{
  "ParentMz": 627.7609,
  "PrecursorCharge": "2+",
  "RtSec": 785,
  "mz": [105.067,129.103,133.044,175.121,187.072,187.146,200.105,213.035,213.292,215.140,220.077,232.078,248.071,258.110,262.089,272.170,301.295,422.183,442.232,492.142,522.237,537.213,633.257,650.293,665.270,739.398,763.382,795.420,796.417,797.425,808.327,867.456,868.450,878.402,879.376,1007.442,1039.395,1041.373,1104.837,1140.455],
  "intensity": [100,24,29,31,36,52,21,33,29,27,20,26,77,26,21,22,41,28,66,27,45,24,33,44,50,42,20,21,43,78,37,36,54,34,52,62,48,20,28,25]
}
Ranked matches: {"SC[+57.0215]EDIQC[+57.0215]TGGK": 0.99}
PTMs: carbamidomethylation on C2 and carbamidomethylation on C7 | Mass error: +4.5 ppm | Share of listed intensity explained: 25% | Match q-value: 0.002 | Species: Homo sapiens
Identified fragments: 248.071 = b2 | 1007.442 = y9 | 522.237 = y5 | 650.293 = y6 | 878.402 = y8 | 133.044 = immonium C(cam) | 492.142 = b4 | 129.103 = y1-H2O | 220.077 = a2 | 763.382 = y7

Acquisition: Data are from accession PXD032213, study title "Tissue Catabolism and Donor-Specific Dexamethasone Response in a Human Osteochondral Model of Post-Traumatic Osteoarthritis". Material from Homo sapiens was analysed. Sample conditions: material: explant culture medium; clinical group: normal (Collins grade 0-1); treatment: mechanical injury + TNF-alpha/IL-6/sIL-6R; dose: 60% strain impact; 25 ng/mL TNF-alpha + 50 ng/mL IL-6 + 250 ng/mL sIL-6R; time: pooled medium days 3-21; medium: low-glucose phenol red-free DMEM. Proteolysis was carried out with trypsin. Run on Q Exactive HF-X, fragmented with HCD.